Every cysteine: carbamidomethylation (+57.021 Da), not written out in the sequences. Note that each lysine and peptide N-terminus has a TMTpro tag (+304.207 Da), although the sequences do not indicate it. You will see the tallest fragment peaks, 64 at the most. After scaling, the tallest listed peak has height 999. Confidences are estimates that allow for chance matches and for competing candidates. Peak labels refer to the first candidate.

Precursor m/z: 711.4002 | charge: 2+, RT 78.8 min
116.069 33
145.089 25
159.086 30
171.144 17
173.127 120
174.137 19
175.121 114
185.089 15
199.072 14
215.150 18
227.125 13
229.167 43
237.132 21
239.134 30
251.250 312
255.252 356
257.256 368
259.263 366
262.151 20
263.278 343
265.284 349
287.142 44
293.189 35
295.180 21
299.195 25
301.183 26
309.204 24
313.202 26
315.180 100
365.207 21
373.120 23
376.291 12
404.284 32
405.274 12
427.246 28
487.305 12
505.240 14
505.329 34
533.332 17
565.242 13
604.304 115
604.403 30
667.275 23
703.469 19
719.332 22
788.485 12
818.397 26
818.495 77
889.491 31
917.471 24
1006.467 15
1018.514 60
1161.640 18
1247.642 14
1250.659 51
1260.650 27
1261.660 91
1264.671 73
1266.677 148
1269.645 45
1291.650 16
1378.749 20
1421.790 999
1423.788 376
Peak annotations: 175.121 = y1; 262.151 = y2; 376.291 = a1; 404.284 = b1; 505.240 = y4; 505.329 = b2; 604.304 = y5; 604.403 = b3; 703.469 = b4; 719.332 = y6; 818.397 = y7; 818.495 = b5; 917.471 = y8; 1018.514 = y9; 1421.790 = precursor
ID: VTVVDVNESR - 90%
PTMs: only the fixed ones; Elemental formula: C54[13C]7H105N15[15N]2O21; Cleavages seen: 8 of 9; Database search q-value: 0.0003; Measured neutral mass: 1420.786 Da; Stretches of unproven order: N7-E8

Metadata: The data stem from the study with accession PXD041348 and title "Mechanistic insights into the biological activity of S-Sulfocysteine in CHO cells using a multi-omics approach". The sample under study is from Cricetulus griseus. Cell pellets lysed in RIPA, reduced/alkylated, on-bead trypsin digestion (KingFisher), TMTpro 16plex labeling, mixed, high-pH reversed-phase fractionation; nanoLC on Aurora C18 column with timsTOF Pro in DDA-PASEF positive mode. Sample conditions: run type: fraction series; strain: CHO-K1 GS; material: cells; extract: tryptic peptides, high pH reversed-phase fraction; fraction: fraction 1. The digesting enzyme was trypsin. Instrument = timsTOF Pro.